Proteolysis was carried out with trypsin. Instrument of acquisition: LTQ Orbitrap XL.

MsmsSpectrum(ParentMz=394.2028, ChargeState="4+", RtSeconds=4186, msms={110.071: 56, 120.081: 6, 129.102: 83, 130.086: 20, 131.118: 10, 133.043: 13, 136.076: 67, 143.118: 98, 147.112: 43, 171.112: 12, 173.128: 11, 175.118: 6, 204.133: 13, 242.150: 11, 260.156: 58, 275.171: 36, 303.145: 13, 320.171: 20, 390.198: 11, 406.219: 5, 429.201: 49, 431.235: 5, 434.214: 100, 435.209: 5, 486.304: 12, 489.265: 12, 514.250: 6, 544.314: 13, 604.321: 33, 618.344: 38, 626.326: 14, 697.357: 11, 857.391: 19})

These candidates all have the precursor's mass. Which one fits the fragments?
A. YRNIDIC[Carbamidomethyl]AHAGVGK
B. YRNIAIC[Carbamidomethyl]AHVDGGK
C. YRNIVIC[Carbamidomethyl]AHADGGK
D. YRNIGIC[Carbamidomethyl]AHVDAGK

D, sequence YRNIGIC[Carbamidomethyl]AHVDAGK.

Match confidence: 99%
Identified fragments:
imm H: 110.07
y(1)-H2O: 129.10
y(1)-NH3: 130.09
imm C(cam): 133.04
imm Y: 136.08
int. IG-CO: 143.12
y(1): 147.11
int. IG: 171.11
y(2): 204.13
y(3): 275.17
b(2)-NH3: 303.15
b(2): 320.17
y(4): 390.20
a(3): 406.22
y(8) 2+: 429.20
b(3): 434.21
y(5): 489.27
y(10) 2+: 514.25
b(5): 604.32
y(6): 626.33
y(7): 697.36
y(8): 857.39